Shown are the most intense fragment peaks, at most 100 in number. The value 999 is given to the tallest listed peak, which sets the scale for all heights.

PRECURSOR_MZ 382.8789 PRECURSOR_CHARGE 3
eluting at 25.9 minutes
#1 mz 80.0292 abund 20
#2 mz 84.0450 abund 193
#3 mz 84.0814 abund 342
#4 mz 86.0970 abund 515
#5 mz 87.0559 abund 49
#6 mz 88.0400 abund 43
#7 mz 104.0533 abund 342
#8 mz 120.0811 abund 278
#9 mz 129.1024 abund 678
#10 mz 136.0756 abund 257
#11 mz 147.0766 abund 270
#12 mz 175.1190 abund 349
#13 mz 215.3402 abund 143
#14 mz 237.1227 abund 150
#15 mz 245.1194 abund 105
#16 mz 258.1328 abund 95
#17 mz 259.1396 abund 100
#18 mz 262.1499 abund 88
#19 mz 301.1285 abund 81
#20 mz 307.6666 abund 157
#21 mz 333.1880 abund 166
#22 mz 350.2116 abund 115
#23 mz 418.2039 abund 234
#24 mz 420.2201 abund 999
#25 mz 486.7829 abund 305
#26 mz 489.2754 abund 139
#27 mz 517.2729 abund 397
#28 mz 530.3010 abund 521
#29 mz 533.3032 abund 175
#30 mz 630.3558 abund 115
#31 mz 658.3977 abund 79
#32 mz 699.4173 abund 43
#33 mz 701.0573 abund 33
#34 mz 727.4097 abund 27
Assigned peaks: y1 +R at 175.1190 | y2 +S at 262.1499 | y3 +A at 333.1880 | y4 +S at 420.2201 | y5 +L at 533.3032 | y6 +P at 630.3558 | y9^2 +SRV at 486.7829 | y10^2 +S at 530.3010 | b4 at 418.2039 | b5 +V at 517.2729 | b5^2 at 259.1396 | b6^2 +P at 307.6666 | b7 +L at 727.4097 | a2 at 147.0766 | a5 at 489.2754 | a7 at 699.4173 | imm. L/I at 86.0970
Top hit: SSSRVPLSASR
How sure: firm, 99%
Alternative assignments: nothing close
PTMs: none
Error: -0.4 ppm
Observed mass: 1145.615 Da

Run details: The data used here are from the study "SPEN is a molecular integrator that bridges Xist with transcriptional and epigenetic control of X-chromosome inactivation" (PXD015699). Sample: Mus musculus. Sample conditions: material: nuclear extract; extract: GFP-trap immunoprecipitate. Proteins were cut into peptides with trypsin. Run on Q Exactive HF-X, fragmented with HCD.